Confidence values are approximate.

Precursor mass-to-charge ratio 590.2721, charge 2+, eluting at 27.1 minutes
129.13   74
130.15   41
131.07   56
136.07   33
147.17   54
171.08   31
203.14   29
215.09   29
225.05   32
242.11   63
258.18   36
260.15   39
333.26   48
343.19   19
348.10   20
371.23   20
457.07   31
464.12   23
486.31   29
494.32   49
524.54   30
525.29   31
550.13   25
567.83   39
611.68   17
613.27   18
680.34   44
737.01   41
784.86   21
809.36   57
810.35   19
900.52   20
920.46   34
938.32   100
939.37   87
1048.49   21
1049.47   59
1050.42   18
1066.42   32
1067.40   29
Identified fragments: 938.32 [y7], 129.13 [y1-H2O], 242.11 [b2], 809.36 [y6], 147.17 [y1], 333.26 [y2], 680.34 [y5], 1066.42 [y8], 225.05 [b2-NH3], 464.12 [y3], 1048.49 [y8-H2O], 371.23 [b3], 810.35 [y6 M+1], 343.19 [a3]
Proposed peptide: IQEESEMWK
P(correct): 0.99
Bonds covered: 7 of 8; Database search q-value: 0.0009; Measured neutral mass: 1178.530 Da; Order not fixed by the main ion series: S5-E6

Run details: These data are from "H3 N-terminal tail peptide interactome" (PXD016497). Taxonomy: Xenopus laevis. Sample details: material: egg extract; extract: biotinylated H3.3 N-terminal tail peptide pull-down, streptavidin beads. The peptides come from proteins digested with trypsin. The peptide ions were fragmented by HCD; the mass spectrometer was Orbitrap Fusion. Low-resolution MS/MS; allow 0.5 m/z on fragment masses.